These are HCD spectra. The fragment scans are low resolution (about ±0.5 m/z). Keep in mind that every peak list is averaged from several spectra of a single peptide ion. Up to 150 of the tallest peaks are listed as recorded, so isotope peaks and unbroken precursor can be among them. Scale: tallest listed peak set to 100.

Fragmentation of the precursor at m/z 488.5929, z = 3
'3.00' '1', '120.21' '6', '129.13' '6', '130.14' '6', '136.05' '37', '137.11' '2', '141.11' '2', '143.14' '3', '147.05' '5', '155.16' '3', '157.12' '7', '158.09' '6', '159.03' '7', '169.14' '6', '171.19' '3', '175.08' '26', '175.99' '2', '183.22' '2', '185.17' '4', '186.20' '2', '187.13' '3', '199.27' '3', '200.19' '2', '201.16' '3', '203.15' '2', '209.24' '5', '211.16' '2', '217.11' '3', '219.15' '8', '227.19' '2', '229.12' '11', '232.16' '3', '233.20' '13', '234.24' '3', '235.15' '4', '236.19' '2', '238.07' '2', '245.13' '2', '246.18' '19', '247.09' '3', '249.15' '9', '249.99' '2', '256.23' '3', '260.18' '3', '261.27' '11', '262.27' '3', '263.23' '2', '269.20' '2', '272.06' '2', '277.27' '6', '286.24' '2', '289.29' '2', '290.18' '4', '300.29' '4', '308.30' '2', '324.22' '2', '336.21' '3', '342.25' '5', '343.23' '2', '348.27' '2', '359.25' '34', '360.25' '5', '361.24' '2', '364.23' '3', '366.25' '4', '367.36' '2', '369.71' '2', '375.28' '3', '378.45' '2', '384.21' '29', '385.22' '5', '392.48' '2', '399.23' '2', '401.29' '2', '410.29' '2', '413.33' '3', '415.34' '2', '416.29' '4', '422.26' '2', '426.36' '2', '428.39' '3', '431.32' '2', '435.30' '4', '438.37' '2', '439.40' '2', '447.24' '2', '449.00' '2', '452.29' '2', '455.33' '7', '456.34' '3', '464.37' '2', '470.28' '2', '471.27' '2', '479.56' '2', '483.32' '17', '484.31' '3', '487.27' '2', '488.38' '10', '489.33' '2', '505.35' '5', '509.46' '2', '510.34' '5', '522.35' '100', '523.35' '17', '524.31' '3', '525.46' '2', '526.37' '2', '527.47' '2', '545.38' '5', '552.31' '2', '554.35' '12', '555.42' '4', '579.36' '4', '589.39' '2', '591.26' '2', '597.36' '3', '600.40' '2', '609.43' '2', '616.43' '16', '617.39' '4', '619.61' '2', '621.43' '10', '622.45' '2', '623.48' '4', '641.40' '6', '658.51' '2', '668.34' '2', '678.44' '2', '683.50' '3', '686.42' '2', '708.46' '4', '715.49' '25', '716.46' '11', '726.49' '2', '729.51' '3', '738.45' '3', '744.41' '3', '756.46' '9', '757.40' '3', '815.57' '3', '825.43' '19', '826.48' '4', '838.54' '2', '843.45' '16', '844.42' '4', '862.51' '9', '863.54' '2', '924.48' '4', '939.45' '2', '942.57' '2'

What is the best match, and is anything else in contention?
FVHVASDSVYLAR
Assignment confidence: 0.99

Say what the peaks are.
522.35 (y4), 136.05 (immonium Y), 359.25 (y3), 384.21 (b3), 175.08 (y1), 825.43 (b8-H2O), 246.18 (y2), 523.35 (y4+i), 483.32 (b4), 843.45 (b8), 233.20 (b4-H2O²⁺), 554.35 (b5), 229.12 (b2-H2O or y2-NH3), 621.43 (y5), 756.46 (b7), 219.15 (a2), 641.40 (b6), 505.35 (y4-NH3), 360.25 (y3+i), 385.22 (b3+i), 366.25 (b3-H2O), 826.48 (b8-H2O+i), 708.46 (y6), 844.42 (b8+i), 555.42 (b5+i), 757.40 (b7+i), 484.31 (b4+i), 942.57 (b9), 622.45 (y5+i)

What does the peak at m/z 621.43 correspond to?
Identity of m/z 621.43: y5 - the last 5 residues (VYLAR), charge 1+.

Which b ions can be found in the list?
b3, b4, b5, b6, b7, b8 and b9.